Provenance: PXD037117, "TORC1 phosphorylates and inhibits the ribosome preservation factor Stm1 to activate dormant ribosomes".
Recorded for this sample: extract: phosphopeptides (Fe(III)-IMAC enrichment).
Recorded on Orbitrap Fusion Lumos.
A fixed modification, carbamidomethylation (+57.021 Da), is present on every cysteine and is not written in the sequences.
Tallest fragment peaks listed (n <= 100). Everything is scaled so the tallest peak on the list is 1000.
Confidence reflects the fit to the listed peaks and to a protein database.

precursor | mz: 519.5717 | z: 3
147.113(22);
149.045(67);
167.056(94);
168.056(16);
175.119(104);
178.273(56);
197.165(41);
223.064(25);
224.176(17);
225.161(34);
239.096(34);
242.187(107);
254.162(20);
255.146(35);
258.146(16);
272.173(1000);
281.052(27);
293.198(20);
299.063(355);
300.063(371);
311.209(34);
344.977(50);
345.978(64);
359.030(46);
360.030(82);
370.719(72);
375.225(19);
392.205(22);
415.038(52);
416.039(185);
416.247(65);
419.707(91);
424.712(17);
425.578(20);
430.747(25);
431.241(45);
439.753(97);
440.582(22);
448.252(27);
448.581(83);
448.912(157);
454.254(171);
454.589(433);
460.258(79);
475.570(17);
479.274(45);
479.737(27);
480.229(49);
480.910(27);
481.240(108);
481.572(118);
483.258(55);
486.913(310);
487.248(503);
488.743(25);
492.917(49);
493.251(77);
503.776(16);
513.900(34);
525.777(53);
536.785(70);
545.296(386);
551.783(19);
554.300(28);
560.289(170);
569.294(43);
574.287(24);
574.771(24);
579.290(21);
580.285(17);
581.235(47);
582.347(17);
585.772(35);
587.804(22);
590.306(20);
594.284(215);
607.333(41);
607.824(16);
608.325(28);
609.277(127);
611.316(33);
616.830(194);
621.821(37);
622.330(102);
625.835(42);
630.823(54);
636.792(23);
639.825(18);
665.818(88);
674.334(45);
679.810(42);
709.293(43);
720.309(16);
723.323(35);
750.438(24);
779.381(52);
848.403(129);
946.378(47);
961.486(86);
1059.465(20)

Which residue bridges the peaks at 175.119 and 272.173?
Gap 97.054: proline (P), residue mass 97.053.

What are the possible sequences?
KLS[Phospho]GDQPAART[Phospho]PR
ID confidence: firm

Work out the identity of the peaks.
175.119 is y_1; 272.173 is y_2; 424.712 is y_7(2+); 488.743 is y_8(2+); 574.771 is y_10(2+); 242.187 is b_2; 581.235 is b_5; 709.293 is b_6; 254.162 is y_2-18; 255.146 is y_2-17; 582.347 is y_5-98; 750.438 is y_7-98; 439.753 is y_8-98(2+); 479.737 is y_8-18(2+); 480.229 is y_8-17(2+); 525.777 is y_10-98(2+); 665.818 is y_12-98(2+); 224.176 is b_2-18; 225.161 is b_2-17; 311.209 is b_3-98; 483.258 is b_5-98; 611.316 is b_6-98; 503.776 is b_10-98(2+); 594.284 is b_11-98(2+); 486.913 is precursor-98(3+); 513.900 is precursor-17(3+); 487.248 is precursor-98(3+) isotope